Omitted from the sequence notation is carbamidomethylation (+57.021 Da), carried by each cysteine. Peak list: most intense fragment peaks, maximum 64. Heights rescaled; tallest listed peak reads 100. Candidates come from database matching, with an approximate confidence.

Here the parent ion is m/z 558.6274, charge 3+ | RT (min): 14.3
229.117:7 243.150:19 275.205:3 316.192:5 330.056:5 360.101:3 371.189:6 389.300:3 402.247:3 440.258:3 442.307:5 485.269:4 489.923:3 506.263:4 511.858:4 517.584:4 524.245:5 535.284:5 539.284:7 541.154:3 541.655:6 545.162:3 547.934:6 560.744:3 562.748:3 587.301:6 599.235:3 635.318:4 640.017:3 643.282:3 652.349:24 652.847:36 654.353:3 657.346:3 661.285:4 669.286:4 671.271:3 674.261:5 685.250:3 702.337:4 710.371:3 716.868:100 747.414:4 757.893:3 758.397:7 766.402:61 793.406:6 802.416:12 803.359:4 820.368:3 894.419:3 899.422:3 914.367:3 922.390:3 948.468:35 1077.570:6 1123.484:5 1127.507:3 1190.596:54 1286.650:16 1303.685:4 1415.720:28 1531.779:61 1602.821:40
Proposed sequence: AAVEINKSDDENLKK
Assignment confidence: 99%
Mods: none; Chemical formula: C70H120N20O27; Error: -1.7 ppm; Cleavages seen: 8 of 14; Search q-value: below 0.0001; From protein: Protein GrpE (grpE, A0A1J7CDF9); Taxon: Flavobacterium johnsoniae; Observed mass: 1672.860 Da
Matched peaks: 229.12 internal VE, 275.21 y2, 316.19 y5^2, 360.10 internal DDE, 371.19 b4, 485.27 internal EINK, 587.30 y10-17^2, 652.35 y11^2, 652.85 y11^2+i, 716.87 y12^2, 757.89 y13-17^2, 766.40 y13^2, 793.41 y14-17^2, 948.47 y8, 1190.60 y10, 1286.65 y11-17, 1303.69 y11, 1415.72 y12-17, 1531.78 y13, 1602.82 y14

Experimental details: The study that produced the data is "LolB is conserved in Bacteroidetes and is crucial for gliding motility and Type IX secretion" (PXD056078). Organism: Flavobacterium johnsoniae. Peptides were generated by digestion with trypsin. Spectra from timsTOF Pro.